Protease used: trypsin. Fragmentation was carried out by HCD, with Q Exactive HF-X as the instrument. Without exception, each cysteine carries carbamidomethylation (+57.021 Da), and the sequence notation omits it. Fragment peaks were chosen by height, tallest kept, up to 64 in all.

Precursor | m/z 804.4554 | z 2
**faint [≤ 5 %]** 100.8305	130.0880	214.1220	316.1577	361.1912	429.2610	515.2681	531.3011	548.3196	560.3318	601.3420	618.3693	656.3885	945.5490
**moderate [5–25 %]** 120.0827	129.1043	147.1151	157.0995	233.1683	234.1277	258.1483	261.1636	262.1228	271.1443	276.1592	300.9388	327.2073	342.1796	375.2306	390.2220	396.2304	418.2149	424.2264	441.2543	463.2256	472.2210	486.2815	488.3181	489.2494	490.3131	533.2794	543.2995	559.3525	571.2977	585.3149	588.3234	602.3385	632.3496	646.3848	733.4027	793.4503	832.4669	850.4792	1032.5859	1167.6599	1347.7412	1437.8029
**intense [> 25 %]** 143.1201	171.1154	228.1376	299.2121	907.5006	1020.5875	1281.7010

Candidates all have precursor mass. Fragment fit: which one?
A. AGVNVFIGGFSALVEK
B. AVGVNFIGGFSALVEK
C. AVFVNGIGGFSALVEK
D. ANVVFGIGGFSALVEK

Pick B, AVGVNFIGGFSALVEK.

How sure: confident, 99%
Interpreted peaks: y9+ (907.5006), b3+ (228.1376), y10+ (1020.5875), y12+ (1281.7010), a4+ (299.2121), b2+ (171.1154), a2+ (143.1201), y1-H2O+ (129.1043), y11+ (1167.6599), y8+ (850.4792), b5-NH3+ (424.2264), int GVN (271.1443), b4+ (327.2073), b6+ (588.3234), imm(F) (120.0827), y6+ (646.3848), y2+ (276.1592), y3+ (375.2306), int GVNF (418.2149), int NF (262.1228), y4+ (488.3181), b6-NH3+ (571.2977), y1+ (147.1151), y2-H2O+ (258.1483), y12-H2O++ (632.3496), int NF-CO (234.1277), int VG (157.0995), y8-H2O+ (832.4669), y14+ (1437.8029), b5+ (441.2543), y5+ (559.3525), y7+ (793.4503), int VN (214.1220), y1-NH3+ (130.0880), int VNF (361.1912)
Probable second peptide in the scan: FLSDISLVDQPFVK [z=2] - b2+ (261.1636), b4+ (463.2256), y4+ (490.3131), y5+ (618.3693), y6+ (733.4027), y8+ (945.5490), y9+ (1032.5859), y12+ (1347.7412)